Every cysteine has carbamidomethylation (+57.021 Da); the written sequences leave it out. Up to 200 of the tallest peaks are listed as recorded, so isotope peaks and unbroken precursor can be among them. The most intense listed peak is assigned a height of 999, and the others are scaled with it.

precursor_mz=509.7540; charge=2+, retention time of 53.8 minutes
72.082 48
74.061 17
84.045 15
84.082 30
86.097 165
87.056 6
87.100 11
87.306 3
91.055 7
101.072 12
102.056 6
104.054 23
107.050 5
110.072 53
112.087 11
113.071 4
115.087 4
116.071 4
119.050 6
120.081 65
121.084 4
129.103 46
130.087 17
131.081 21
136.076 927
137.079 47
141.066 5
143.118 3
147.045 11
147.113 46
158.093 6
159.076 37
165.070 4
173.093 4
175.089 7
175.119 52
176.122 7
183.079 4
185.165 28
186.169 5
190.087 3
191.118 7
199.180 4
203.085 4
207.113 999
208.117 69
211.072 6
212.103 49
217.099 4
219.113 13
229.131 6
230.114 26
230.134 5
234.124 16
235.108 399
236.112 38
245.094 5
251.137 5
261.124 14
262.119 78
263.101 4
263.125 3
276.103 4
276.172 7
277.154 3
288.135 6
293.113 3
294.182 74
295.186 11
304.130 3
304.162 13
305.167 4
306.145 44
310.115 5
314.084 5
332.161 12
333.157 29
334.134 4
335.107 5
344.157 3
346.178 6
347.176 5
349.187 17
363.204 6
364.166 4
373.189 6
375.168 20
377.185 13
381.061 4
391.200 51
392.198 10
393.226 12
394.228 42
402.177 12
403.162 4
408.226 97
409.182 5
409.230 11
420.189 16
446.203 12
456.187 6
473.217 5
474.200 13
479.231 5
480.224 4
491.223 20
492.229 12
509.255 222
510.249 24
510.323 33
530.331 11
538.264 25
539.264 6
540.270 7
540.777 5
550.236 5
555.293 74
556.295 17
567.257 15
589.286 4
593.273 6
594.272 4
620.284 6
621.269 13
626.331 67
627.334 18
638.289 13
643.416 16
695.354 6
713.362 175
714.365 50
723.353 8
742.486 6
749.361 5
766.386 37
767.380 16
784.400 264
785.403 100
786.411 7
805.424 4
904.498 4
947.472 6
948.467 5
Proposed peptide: AYASAFNFK, 0.99
Molecular formula: C49H67N11O13
Monoisotopic mass: 1017.4920 Da
Precursor mass error: +1.4 ppm
Bonds covered: 8 of 8
Measured neutral mass: 1017.493 Da
Stretches of unproven order: none
Identified fragments: 84.082 [imm K-NH3], 87.056 [imm N], 120.081 [imm F], 121.084 [imm F 13C], 129.103 [y1-H2O+], 130.087 [y1-NH3+], 131.081 [internal AS-CO], 136.076 [imm Y], 137.079 [imm Y 13C], 141.066 [internal AS-H2O], 147.113 [y1+], 159.076 [internal AS], 191.118 [internal AF-CO], 207.113 [a2+], 208.117 [a2+ 13C], 212.103 [internal ASA-H2O], 217.099 [b2-H2O+], 219.113 [internal AF], 230.114 [internal ASA], 234.124 [internal FN-CO], 235.108 [b2+], 236.112 [b2+ 13C], 262.119 [internal FN], 276.172 [y2-H2O+], 277.154 [y2-NH3+], 288.135 [b3-H2O+], 294.182 [y2+], 295.186 [y2+ 13C], 306.145 [b3+], 333.157 [internal AFN], 375.168 [b4-H2O+], 377.185 [internal ASAF], 391.200 [y3-NH3+], 408.226 [y3+], 409.230 [y3+ 13C], 420.189 [internal SAFN], 446.203 [b5-H2O+], 480.224 [internal AFNF], 538.264 [y4-NH3+], 539.264 [y4-NH3+ 13C], 555.293 [y4+], 556.295 [y4+ 13C], 593.273 [b6-H2O+], 594.272 [b6-H2O+ 13C], 626.331 [y5+], 627.334 [y5+ 13C], 695.354 [y6-H2O+], 713.362 [y6+], 714.365 [y6+ 13C], 766.386 [y7-H2O+], 767.380 [y7-NH3+], 784.400 [y7+], 785.403 [y7+ 13C], 786.411 [y7+ 13C2], 947.472 [y8+]

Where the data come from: The sample was sourced from Paracoccus denitrificans PD1222. Sample details: strain: PD1222; material: cells; time: mid-exponential phase; extract: SDS lysate, tryptic peptides (SP3). Digest: trypsin. Data were collected on Q Exactive.